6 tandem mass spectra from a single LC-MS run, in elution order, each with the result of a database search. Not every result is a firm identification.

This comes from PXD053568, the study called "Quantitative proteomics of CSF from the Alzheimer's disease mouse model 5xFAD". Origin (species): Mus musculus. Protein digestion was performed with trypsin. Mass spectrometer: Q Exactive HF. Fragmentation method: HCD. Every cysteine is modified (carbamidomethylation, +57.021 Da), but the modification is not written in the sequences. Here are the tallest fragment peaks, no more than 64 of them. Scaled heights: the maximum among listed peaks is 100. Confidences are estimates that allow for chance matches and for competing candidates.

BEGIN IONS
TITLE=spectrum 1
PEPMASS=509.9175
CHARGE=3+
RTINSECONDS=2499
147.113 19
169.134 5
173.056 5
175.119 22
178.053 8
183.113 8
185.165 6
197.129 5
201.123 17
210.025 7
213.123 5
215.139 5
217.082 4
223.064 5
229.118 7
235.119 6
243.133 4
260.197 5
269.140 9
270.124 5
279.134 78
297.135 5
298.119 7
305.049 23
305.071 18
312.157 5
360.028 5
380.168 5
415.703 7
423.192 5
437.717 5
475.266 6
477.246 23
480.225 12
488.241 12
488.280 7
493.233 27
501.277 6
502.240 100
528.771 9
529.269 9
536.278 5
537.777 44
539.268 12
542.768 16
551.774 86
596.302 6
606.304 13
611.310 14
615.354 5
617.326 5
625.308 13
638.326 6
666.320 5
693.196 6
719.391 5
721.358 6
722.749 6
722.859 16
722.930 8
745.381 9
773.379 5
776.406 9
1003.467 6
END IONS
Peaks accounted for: y2 = 279.134 | b5 = 539.268 | b7 = 773.379 | b8 2+ = 437.717 | b9 = 1003.467 | b9 2+ = 502.240 | b10 2+ = 551.774 | b11 2+ = 625.308 | b9-H2O 2+ = 493.233 | b10-H2O 2+ = 542.768 | a7 = 745.381 | int EV-CO = 201.123 | int EV = 229.118 | int PH = 235.119
Match: SGTHRPHTEVFPY
Match confidence: 99%
Next best: none
Modifications: none | Backbone bonds with an ion: 6 of 12 | Observed mass: 1526.731 Da | Specificity: one end was not made by the enzyme | Stretches of unproven order: S1-R5, P6-H7, P12-Y13

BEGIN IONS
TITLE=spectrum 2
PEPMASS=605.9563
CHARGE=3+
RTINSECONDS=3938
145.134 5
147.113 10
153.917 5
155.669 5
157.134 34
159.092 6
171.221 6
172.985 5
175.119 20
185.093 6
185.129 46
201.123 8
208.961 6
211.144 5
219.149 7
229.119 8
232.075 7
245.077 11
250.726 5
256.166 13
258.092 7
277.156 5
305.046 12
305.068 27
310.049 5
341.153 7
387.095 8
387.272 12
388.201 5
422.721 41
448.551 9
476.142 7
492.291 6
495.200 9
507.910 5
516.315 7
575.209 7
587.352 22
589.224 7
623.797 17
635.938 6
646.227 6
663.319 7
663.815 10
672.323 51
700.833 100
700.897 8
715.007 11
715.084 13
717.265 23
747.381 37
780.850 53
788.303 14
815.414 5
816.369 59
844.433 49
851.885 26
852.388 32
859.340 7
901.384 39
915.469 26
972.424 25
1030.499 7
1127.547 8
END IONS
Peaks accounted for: none made
Match: none found
Observed mass: 1814.847 Da

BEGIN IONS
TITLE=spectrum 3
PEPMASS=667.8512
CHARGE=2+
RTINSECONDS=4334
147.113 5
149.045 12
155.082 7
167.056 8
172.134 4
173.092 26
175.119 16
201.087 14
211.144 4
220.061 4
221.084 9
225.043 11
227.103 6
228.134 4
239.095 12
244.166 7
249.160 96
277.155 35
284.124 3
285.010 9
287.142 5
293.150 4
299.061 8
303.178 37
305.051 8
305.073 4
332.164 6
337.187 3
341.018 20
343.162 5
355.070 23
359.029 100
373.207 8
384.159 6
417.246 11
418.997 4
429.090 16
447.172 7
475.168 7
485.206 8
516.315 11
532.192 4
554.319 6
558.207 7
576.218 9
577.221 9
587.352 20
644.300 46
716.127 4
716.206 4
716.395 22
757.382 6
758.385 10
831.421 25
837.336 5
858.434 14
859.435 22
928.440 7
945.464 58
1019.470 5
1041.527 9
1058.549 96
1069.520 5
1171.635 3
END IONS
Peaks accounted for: y1 = 175.119 | y3 = 417.246 | y4 = 516.315 | y5 = 587.352 | y6 = 716.395 | y7 = 831.421 | y8 = 945.464 | y9 = 1058.549 | y10 = 1171.635 | b2 = 277.155 | y8-NH3 = 928.440 | y9-NH3 = 1041.527 | a2 = 249.160 | int EA-CO = 173.092 | int EA = 201.087 | int LN = 228.134 | int LND = 343.162
Match: YILNDEAVLER
Match confidence: 99%
Next best: none
Modifications: none | Backbone bonds with an ion: 9 of 10 | Observed mass: 1333.688 Da | Specificity: one end was not made by the enzyme | Stretches of unproven order: L9-E10

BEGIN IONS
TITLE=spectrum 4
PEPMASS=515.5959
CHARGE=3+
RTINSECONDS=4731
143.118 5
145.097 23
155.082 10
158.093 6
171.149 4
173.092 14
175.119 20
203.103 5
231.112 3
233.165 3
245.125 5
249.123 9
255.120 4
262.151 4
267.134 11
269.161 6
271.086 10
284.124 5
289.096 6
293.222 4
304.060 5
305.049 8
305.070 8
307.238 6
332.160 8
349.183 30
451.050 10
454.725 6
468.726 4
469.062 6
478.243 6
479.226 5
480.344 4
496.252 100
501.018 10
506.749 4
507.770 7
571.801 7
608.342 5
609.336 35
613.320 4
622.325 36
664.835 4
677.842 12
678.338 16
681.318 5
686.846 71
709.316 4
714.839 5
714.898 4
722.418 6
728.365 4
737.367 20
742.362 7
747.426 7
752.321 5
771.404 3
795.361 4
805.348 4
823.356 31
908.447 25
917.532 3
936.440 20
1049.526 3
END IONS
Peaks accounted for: none made
Match: not identified
Observed mass: 1543.766 Da

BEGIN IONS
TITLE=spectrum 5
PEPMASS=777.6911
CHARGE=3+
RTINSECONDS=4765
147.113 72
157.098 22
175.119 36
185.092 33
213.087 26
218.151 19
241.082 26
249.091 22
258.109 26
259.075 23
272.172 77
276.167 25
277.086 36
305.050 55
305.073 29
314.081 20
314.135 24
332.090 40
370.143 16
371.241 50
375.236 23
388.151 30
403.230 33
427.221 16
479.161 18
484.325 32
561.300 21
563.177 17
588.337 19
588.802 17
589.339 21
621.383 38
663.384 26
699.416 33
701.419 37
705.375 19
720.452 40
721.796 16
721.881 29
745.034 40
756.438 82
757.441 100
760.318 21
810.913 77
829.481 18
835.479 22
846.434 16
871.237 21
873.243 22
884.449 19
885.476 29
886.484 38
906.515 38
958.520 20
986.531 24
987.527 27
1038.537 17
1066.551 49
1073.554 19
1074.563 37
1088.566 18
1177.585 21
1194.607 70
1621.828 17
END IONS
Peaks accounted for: y1 = 175.119 | y2 = 272.172 | y3 = 371.241 | y4 = 484.325 | y5 = 621.383 | y6 = 720.452 | y7 = 835.479 | y8 = 906.515 | y9 = 1066.551 | y10 = 1194.607 | y14 2+ = 810.913 | y15 2+ = 884.449 | b2 = 277.086 | b5 = 563.177 | y10-NH3 = 1177.585 | y10-H2O 2+ = 588.802 | b2-CH4SO = 213.087 | b2-H2O = 259.075 | a2 = 249.091 | int PDT = 314.135 | int PDTI = 427.221
Match: M(ox)ENGDFPDTIQCADVHLVPR at M+1
Match confidence: 99%
Next best: none
Modifications: oxidation on M1 | Backbone bonds with an ion: 13 of 19 | Observed mass: 2330.051 Da (M+1 peak) | Stretches of unproven order: M1-E2, N3-D5, P7-I10

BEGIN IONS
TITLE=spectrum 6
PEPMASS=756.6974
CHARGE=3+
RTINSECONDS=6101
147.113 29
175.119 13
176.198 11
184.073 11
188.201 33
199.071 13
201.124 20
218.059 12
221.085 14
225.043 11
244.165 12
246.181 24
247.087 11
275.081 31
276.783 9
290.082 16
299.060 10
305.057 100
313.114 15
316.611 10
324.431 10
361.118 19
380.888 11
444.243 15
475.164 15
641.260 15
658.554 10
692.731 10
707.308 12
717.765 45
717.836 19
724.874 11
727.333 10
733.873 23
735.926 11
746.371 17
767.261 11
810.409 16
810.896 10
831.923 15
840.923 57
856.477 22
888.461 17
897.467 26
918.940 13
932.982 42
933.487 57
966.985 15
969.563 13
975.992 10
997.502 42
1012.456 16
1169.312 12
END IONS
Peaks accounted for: y1 = 147.113 | y2 = 246.181 | y8 = 856.477 | y9 = 969.563 | y16 2+ = 840.923 | y17 2+ = 897.467 | y18 2+ = 932.982 | y19 2+ = 997.502 | b3 = 275.081 | b5 = 475.164 | y16-H2O 2+ = 831.923 | y17-H2O 2+ = 888.461 | a3 = 247.087 | int CEA = 361.118 | y18 2+ iso1 = 933.487
Match: GGCEAIVDTGTSLLVGPVEEVK, carrying a calcium ion in place of two protons (+37.947 Da) at an undetermined site
Match confidence: 40%
Next best: none
Observed mass: 2267.070 Da